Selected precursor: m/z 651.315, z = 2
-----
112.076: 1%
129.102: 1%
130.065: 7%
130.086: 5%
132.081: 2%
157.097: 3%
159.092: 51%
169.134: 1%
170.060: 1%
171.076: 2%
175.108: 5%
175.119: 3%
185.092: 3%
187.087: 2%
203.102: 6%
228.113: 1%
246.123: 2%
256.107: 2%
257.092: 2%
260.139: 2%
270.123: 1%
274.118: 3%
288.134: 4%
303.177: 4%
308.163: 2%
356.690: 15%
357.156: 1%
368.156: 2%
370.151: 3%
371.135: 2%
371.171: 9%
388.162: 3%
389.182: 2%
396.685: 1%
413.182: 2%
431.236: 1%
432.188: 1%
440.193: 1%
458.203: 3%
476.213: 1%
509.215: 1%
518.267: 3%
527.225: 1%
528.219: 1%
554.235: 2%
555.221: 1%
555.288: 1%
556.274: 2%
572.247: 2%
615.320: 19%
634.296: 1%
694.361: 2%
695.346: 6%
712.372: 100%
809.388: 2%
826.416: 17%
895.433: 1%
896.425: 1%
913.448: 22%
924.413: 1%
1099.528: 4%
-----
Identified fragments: 159.09 is imm(W); 175.11 is a2; 175.12 is y1; 185.09 is b2-H2O; 203.10 is b2; 246.12 is internal-WS-CO; 256.11 is internal-WS-H2O; 260.14 is internal-TW-CO; 270.12 is internal-TW-H2O; 274.12 is internal-WS; 288.13 is internal-TW; 303.18 is y3; 308.16 is y6++; 356.69 is y7++; 370.15 is internal-WSN-H2O; 371.17 is b3-H2O; 388.16 is internal-WSN; 389.18 is b3; 431.24 is y4; 458.20 is b4-H2O; 476.21 is b4; 518.27 is y5; 572.25 is b5-H2O; 615.32 is y6; 694.36 is y7-H2O; 695.35 is y7-NH3; 712.37 is y7; 809.39 is y8-NH3; 826.42 is y8; 895.43 is y9-H2O; 896.43 is y9-NH3; 913.45 is y9; 1099.53 is y10
Call: TTWSNPPSQGAR
Reliability: near certain
Other candidates: none in contention
Modified residues: none | Chemical formula: C55H84N18O19 | Monoisotopic mass: 1300.6160 Da | Backbone bonds with an ion: 9 of 11 | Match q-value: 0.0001 | Precursor neutral mass: 1300.615 Da | Order not shown by the fragments: G10-A11

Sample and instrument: The sample was prepared from Sparus aurata. Experimental condition: material: liver; trial: overcrowding; time: 54 days. Proteins were cut into peptides with trypsin. The mass spectrometer was Q Exactive.